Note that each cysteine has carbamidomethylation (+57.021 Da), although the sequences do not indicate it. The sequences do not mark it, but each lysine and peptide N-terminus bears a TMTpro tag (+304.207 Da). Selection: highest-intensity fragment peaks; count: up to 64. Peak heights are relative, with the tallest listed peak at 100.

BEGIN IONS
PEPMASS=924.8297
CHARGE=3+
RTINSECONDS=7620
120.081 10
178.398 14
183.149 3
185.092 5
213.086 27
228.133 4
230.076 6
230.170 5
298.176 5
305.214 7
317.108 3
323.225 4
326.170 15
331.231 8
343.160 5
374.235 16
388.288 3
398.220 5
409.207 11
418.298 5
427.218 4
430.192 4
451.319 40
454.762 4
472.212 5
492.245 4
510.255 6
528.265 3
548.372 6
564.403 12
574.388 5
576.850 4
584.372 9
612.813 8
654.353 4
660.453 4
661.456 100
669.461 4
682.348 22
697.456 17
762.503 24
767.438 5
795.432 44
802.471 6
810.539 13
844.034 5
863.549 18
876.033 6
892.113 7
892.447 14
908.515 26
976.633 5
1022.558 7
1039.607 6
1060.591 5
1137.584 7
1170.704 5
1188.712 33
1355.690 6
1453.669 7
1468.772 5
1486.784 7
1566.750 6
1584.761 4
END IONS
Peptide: S[Phospho]PLLLNDSCSLPDLTTPLK - confident, 99%
Modified residues: phosphorylation on S1 | Molecular formula: C107[13C]14H205N24[15N]4O40PS | Precursor error: -0.2 ppm | Share of listed intensity explained: 75% | Protein: Inactive histone-lysine N-methyltransferase 2E (KMT2E, Q8IZD2) | Location: 854-872 | Taxon: Homo sapiens | Precursor neutral mass: 2771.467 Da | Order taken from the database: P2-L3, S8-L11, P12-D13
Interpreted peaks: 185.092 is internal-PD-CO, 213.086 is internal-PD, 228.133 is internal-LN, 230.076 is internal-ND, 298.176 is internal-SLP, 305.214 is whole tag, 317.108 is internal-NDS, 326.170 is internal-LPD, 331.231 is y3++, 343.160 is internal-LND, 427.218 is internal-PDLT, 430.192 is internal-LNDS, 451.319 is y1, 472.212 is b1, 528.265 is internal-PDLTT, 564.403 is y2, 584.372 is b3-H3PO4, 654.353 is a3, 661.456 is y3, 682.348 is b3, 697.456 is b4-H3PO4, 762.503 is y4, 767.438 is a4, 795.432 is b4, 810.539 is b5-H3PO4, 863.549 is y5, 908.515 is b5, 976.633 is y6, 1022.558 is b6, 1039.607 is b7-H3PO4, 1137.584 is b7, 1170.704 is y8-H2O, 1188.712 is y8, 1453.669 is b10-H2O, 1486.784 is b11-H3PO4, 1566.750 is b11-H2O, 1584.761 is b11

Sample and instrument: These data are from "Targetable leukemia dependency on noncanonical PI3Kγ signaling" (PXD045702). Taxon: Homo sapiens. Conditions of this sample: extract: phosphopeptide enrichment (Fe-NTA). Proteolytic enzyme: trypsin. For these measurements the instrument was Orbitrap Fusion Lumos and fragmentation was done by HCD.